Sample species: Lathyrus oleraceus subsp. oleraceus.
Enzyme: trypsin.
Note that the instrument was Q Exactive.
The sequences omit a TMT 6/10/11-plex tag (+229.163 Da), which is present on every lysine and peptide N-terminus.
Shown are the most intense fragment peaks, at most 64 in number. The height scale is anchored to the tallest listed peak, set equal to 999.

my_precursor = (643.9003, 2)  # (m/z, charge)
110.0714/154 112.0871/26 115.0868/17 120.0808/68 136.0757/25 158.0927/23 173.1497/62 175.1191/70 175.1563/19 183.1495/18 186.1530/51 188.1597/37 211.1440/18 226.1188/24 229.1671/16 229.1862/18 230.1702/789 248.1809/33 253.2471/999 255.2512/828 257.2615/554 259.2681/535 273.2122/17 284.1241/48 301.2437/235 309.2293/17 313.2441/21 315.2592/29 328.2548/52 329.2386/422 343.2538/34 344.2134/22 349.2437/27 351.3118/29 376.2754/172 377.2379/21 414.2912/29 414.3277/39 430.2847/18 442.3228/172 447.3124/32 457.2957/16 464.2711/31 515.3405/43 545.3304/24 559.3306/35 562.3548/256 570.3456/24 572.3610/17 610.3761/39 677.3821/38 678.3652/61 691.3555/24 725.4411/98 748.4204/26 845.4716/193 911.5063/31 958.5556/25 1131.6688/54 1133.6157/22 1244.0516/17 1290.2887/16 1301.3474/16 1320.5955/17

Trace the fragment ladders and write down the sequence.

From precursor m/z 643.9003 and charge 2+, the neutral mass comes to 1285.786 Da.

y ladder, read from the C-terminal end, beginning with water plus a proton (19.018):
y1 376.2754: +357.2576 = K(+229.16)
y2 562.3548: +186.0794 = W
y3 677.3821: +115.0273 = D
y4 748.4204: +71.0383 = A
y5 845.4716: +97.0512 = P
y6 958.5556: +113.0840 = L/I
Taking the last y ion from MH+ leaves 328.24 = V with the terminal +229.16

b ions, from the N-terminus, starting at a proton (1.007):
b1 329.2386: +328.2313 = V with the terminal +229.16
b2 442.3228: +113.0842 = L/I
b 725.4411: +283.1183 = tentatively P + W, order unknown
The gap from the last b ion to the whole peptide (MH+, less water) is 543.34, which corresponds to tentatively K(+229.16) + W, order unknown

The match is the peptide VLPADWK. Its calculated mass is 1285.780 Da. Telling L from I takes more than these masses.

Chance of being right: 0.99
Assigned peaks:
* 376.2754 = y1
* 562.3548 = y2
* 677.3821 = y3
* 748.4204 = y4
* 845.4716 = y5
* 958.5556 = y6
* 329.2386 = b1
* 442.3228 = b2
* 725.4411 = b5
* 545.3304 = y2-NH3
* 301.2437 = a1
* 414.3277 = a2
* 284.1241 = int. PAD
* 230.1702 = cleaved tag